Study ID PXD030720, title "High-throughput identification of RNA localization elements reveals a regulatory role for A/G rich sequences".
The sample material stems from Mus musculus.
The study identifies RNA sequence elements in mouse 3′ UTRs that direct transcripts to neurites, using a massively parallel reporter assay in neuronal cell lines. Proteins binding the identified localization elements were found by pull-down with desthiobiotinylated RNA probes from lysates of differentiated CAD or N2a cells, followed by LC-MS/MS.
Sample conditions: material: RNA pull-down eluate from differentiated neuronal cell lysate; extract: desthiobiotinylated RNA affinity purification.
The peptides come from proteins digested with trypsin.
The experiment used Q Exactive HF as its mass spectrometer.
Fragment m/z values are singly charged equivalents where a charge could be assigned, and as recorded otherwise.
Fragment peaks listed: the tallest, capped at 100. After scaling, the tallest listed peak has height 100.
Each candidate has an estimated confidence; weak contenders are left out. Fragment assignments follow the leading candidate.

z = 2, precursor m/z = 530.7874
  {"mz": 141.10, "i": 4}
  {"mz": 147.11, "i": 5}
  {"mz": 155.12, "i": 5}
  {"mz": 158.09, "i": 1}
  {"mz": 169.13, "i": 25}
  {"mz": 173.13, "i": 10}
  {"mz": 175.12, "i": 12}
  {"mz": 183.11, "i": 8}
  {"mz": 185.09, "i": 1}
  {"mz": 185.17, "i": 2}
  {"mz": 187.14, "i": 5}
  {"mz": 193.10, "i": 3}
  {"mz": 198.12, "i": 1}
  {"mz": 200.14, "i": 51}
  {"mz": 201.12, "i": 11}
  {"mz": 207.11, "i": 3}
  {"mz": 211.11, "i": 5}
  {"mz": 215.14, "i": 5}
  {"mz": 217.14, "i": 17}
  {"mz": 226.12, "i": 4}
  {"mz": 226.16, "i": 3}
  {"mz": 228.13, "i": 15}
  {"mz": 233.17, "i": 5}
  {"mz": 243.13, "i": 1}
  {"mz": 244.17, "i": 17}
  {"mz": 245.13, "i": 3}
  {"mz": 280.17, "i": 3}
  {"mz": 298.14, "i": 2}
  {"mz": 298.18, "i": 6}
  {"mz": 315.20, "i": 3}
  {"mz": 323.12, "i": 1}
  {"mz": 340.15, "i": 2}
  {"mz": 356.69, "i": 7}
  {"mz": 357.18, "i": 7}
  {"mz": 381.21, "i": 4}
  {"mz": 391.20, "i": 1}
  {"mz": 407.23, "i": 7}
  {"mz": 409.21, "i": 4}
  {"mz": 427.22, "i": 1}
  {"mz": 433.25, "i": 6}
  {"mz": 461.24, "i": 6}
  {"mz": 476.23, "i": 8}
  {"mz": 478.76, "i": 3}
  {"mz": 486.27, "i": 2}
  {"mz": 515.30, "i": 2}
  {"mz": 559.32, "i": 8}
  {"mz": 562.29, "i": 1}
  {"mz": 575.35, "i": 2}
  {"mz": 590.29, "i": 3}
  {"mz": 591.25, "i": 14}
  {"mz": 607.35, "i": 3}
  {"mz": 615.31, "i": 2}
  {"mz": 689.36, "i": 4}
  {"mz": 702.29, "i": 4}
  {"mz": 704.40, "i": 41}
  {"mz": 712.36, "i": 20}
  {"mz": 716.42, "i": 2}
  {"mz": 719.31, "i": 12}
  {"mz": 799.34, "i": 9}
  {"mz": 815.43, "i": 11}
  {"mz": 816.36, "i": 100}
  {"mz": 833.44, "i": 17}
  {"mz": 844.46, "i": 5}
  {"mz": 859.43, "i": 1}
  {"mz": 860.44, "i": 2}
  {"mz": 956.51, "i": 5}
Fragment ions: a2+ 200.14; y6+ 704.40; y2+ 244.17; y7+ 833.44; b2+ 228.13; y7-H2O+ 815.43; b3+ 357.18; y3+ 407.23; int PSLY 461.24; int PSL 298.18; y1+ 147.11; b2-NH3+ 211.11; int PSL-H2O 280.17; y5+ 607.35; y2-H2O+ 226.16; b3-NH3+ 340.15; int IEPS 427.22
Assignment: NIEPSLYPK
Match probability: 99%
Formula: C49H77N11O15 | Precursor error: +0.2 ppm | Share of listed intensity explained: 35% | Backbone bonds with an ion: 6 of 8 | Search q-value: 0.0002 | Protein's organism: Mus musculus | Measured neutral mass: 1059.560 Da | Stretches of unproven order: N1-I2, S5-L6